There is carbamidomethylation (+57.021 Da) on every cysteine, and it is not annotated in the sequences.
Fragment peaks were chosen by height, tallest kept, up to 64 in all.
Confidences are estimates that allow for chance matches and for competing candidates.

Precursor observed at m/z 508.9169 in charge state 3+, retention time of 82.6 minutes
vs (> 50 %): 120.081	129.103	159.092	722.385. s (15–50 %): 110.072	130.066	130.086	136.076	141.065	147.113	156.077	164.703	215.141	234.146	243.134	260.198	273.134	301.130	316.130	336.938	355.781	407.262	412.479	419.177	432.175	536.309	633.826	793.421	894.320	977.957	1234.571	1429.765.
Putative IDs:
- NWMSNVAWEFLK (confidence 99%)
Mods: none
Molecular formula: C72H101N17O18S
Calculated monoisotopic mass: 1523.7231 Da
Bond coverage: 8 of 11
Measured neutral mass: 1523.729 Da
Explained peaks: 147.113 = y1 | 260.198 = y2 | 407.262 = y3 | 536.309 = y4 | 722.385 = y5 | 793.421 = y6 | 301.130 = b2 | 432.175 = b3 | 129.103 = y1-H2O | 130.086 = y1-NH3 | 273.134 = a2 | 316.130 = internal WE | 120.081 = imm F | 159.092 = imm W

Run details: Protease used: trypsin. Note that fragmentation was by HCD.